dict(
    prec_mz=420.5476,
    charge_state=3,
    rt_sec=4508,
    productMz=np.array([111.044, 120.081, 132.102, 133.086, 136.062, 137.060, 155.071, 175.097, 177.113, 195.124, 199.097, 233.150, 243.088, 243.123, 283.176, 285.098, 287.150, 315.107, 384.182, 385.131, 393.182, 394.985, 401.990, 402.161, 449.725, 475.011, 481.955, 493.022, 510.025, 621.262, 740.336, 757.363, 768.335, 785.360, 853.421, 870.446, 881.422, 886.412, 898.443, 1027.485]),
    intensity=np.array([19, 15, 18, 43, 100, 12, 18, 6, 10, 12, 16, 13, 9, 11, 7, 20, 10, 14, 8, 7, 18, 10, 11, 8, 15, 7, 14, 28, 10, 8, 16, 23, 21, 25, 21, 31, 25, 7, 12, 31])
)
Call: KEHENFLETI (0.90)
PTMs: none; Formula: C56H86N14O19; Theoretical neutral mass: 1258.6194 Da; Precursor error: +1.3 ppm; Intensity explained: 37%; Cleavages seen: 4 of 9; From protein: DNA excision repair protein ERCC-5 (ERCC5, P28715); Taxon: Homo sapiens; Measured neutral mass: 1258.621 Da; Stretches of unproven order: K1-F6
Peak annotations: 120.081 (immonium F) | 132.102 (y1) | 233.150 (y2) | 384.182 (b6-18^2) | 393.182 (b6^2) | 449.725 (b7^2) | 621.262 (b5-17) | 757.363 (a6) | 768.335 (b6-17) | 785.360 (b6) | 870.446 (a7) | 881.422 (b7-17) | 898.443 (b7) | 1027.485 (b8)

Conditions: The sample derives from Homo sapiens. The sample: material: primary tumor tissue (large intestine); clinical group: mucinous adenocarcinoma; extract: HLA class I peptides (W6/32 immunoprecipitation). No protease digestion was performed before the peptides were measured. Analysis was carried out on Orbitrap Ascend.